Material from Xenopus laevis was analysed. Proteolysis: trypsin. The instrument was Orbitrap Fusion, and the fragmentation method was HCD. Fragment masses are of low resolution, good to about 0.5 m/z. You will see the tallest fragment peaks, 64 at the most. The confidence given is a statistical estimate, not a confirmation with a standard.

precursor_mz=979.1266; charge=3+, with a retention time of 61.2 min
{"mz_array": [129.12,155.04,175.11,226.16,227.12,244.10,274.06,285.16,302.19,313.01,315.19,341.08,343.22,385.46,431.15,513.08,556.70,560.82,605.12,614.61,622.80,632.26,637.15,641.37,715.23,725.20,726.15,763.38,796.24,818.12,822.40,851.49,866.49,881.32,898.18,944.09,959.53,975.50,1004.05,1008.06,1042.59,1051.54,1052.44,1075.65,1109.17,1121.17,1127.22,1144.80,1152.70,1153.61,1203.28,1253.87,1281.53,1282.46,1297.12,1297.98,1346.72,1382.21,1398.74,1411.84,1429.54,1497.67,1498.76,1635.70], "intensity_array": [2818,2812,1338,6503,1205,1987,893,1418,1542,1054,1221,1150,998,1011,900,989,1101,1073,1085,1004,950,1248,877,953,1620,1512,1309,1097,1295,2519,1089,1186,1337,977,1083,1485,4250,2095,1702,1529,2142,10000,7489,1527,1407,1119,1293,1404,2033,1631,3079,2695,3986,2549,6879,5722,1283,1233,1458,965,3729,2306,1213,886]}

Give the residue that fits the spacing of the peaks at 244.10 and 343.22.
Delta = 99.12; match: valine (V) (residue mass 99.07).

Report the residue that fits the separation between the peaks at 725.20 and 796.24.
The gap equals 71.04 and corresponds to alanine (A), which has a residue mass of 71.04.

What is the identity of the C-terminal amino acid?
R (arginine).

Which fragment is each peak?
y1 +R 175.11, y7 725.20, y8 +A 796.24, y13 1281.53, y13++ 641.37, y15 +SE 1497.67, y16++ +H 818.12, y18++ +PW 959.53, y20++ +PS 1051.54, y21++ +D 1109.17, y22++ +S 1152.70, y23++ +T 1203.28, y24++ +T 1253.87, y25++ +S 1297.12, y26++ +V 1346.72, y26+++ 898.18, y27++ +A 1382.21, b3 +ATA 244.10, b4 +V 343.22, b7 +STT 632.26, b15++ 763.38, y20-H2O++ 1042.59, b2-H2O 155.04, b3-H2O 226.16, a4 315.19, y13 iso1 1282.46, y15 iso1 1498.76

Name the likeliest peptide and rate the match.
ATAVSTTSDPSPWHSEPVTSTAAFASSSR
Confidence: 99%

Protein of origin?
Calcineurin-binding protein cabin-1 (cabin1.L, A0A1L8I0F0), residues 1993 to 2021.